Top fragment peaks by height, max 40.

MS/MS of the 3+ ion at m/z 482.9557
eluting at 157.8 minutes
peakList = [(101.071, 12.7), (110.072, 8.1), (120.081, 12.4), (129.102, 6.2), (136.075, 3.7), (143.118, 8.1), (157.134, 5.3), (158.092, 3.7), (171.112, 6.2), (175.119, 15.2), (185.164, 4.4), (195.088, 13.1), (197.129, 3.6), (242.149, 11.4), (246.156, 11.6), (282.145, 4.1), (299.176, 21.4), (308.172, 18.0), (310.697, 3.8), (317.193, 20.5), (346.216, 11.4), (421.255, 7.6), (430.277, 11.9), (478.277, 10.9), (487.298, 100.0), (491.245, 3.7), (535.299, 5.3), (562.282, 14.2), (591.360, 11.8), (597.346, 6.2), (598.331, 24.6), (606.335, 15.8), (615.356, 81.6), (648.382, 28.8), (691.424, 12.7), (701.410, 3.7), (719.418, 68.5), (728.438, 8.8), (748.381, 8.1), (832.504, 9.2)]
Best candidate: GHIIGIGAIQGLAAR
Assignment confidence: 0.99
PTMs: none; Mass error: -1.0 ppm; Intensity explained: 80%; Backbone bonds with an ion: 13 of 14; Precursor neutral mass: 1445.845 Da; Order not fixed by the main ion series: G1-H2
Explained peaks: 175.119 y1+; 246.156 y2+; 317.193 y3+; 430.277 y4+; 487.298 y5+; 615.356 y6+; 728.438 y7+; 195.088 b2+; 308.172 b3+; 421.255 b4+; 478.277 b5+; 591.360 b6+; 648.382 b7+; 719.418 b8+; 832.504 b9+; 158.092 y1-NH3+; 598.331 y6-NH3+; 701.410 b8-H2O+; 691.424 a8+; 143.118 IG-CO internal; 171.112 IG internal; 242.149 IQ internal; 101.071 Imm-Q; 110.072 Imm-H

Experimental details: Sample conditions: organism: Synechococcus; treatment: cyanophage infection. Enzyme: trypsin. Mass spectrometer Q Exactive, fragmentation HCD.